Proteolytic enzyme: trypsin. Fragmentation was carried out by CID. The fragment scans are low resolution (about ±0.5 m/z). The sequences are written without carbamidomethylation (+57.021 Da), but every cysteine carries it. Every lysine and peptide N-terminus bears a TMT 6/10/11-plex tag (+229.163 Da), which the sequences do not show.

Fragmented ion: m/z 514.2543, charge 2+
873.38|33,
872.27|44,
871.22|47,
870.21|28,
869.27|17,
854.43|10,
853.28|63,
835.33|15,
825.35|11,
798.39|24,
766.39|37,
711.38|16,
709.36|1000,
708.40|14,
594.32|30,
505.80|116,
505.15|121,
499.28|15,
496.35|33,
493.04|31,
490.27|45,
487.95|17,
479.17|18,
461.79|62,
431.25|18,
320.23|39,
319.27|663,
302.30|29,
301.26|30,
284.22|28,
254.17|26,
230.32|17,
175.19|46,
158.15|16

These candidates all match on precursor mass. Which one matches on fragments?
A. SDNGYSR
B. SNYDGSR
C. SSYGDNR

B (SNYDGSR). Ion types: b and y; matched: 4 for A, 8 for B and 3 for C.

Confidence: confident
Explained peaks: y1 at 175.19, y3 at 319.27, b2 at 431.25, b3 at 594.32, b4 at 709.36, b5 at 766.39, b6 at 853.28, y3-18 at 301.26, precursor-18(2+) at 505.15, b6 M+1 at 854.43